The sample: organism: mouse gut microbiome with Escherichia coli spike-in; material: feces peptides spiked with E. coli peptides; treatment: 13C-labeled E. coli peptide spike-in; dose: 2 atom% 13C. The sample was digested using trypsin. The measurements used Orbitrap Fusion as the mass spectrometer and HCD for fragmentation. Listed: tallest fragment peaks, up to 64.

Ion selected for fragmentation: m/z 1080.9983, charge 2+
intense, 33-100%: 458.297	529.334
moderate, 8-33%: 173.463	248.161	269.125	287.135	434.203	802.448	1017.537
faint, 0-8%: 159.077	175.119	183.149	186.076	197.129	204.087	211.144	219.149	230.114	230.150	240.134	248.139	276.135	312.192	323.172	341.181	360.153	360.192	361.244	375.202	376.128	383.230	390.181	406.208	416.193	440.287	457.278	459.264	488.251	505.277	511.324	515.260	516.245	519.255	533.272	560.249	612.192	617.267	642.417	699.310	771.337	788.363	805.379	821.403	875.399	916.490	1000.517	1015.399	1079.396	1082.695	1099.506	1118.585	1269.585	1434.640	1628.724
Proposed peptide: GTQFVSNASC(triox)TTNC(cam)LAPITK (fairly high, 90%)
Mods: trioxidation on C10 and carbamidomethylation on C14
Theoretical neutral mass: 2159.9827 Da
Error: -0.3 ppm
Backbone bonds with an ion: 15 of 19
Precursor neutral mass: 2159.982 Da
Interpreted peaks:
248.161	y2 +TK
361.244	y3 +I
458.297	y4 +P
529.334	y5 +A
642.417	y6 +L
802.448	y7 +C(cam)
916.490	y8 +N
1017.537	y9 +T
1118.585	y10 +T
1269.585	y11 +C(triox)
1628.724	y15
159.077	b2 +GT
287.135	b3 +Q
434.203	b4 +F
533.272	b5 +V
805.379	b8 +SNA
230.150	y2-H2O
440.287	y4-H2O
511.324	y5-H2O
1000.517	y9-NH3
269.125	b3-H2O
416.193	b4-H2O
515.260	b5-H2O
516.245	b5-NH3
788.363	b8-NH3
406.208	a4
505.277	a5
183.149	PI-CO internal
211.144	PI internal
230.114	TQ internal
248.139	QF-CO internal
276.135	QF internal
312.192	PIT internal
360.153	SNAS internal
375.202	QFV internal
376.128	TNC(cam) internal
383.230	APIT internal